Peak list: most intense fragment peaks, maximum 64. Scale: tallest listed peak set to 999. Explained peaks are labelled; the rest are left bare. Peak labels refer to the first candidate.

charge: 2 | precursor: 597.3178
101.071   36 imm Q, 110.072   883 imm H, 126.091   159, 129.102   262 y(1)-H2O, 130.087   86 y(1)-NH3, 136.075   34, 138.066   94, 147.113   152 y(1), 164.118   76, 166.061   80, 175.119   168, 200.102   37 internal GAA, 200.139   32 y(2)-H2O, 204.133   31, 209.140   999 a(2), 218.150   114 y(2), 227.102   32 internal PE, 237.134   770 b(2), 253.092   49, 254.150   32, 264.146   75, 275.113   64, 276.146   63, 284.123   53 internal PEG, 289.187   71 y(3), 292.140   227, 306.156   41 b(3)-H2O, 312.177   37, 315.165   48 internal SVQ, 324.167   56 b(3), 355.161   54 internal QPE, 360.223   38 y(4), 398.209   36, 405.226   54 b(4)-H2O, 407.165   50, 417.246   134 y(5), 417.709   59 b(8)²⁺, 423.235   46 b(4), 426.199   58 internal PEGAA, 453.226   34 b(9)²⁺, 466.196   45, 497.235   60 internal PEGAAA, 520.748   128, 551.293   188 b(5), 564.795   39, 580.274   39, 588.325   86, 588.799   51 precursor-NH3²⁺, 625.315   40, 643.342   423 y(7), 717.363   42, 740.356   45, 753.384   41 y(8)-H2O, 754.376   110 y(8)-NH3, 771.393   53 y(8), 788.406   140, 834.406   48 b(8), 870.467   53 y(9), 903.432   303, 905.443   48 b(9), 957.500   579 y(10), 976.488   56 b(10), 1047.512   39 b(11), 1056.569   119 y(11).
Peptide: HVSVQPEGAAAK
Assignment confidence: 99%
Mass error: +0.8 ppm | Share of listed intensity explained: 73% | Order not shown by the fragments: P6-E7

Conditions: The sample analysed here came from Streptomyces coelicolor. Sample details: strain: M145; material: mycelium cells; medium: TSB with 50 mM glucose; time: log phase, 2 days. Digestion: trypsin. Spectra were acquired by HCD fragmentation; the instrument was Q Exactive HF-X.